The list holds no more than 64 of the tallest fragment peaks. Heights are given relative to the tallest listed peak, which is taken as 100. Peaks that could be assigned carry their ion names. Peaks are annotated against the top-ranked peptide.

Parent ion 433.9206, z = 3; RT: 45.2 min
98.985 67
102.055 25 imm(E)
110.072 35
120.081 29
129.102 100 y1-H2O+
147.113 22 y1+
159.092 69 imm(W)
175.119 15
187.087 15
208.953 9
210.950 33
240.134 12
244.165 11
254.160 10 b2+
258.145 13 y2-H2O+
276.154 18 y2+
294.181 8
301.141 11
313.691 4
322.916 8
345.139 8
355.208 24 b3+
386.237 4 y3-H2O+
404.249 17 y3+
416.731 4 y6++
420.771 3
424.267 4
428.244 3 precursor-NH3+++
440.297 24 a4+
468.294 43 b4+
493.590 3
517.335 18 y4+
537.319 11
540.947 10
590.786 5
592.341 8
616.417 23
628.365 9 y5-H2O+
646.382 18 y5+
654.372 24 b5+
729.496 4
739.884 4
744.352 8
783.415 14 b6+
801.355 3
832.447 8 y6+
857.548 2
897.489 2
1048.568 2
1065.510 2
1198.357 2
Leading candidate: RPTLWEIKEK
Probability correct: 0.99
PTMs: none
Chemical formula: C60H98N16O16
Monoisotopic mass: 1298.7347 Da
Precursor mass error: +4.1 ppm
Bond coverage: 8 of 9
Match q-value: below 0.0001
Measured neutral mass: 1298.740 Da
Order not fixed by the main ion series: R1-P2

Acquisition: Material from Caenorhabditis elegans was analysed. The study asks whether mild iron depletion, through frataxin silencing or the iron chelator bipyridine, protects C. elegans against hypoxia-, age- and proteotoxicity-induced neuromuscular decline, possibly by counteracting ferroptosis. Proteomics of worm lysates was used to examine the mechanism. Sample conditions: material: whole worms; extract: tryptic digest of worm lysate. Digested with trypsin. The spectra were recorded on Q Exactive.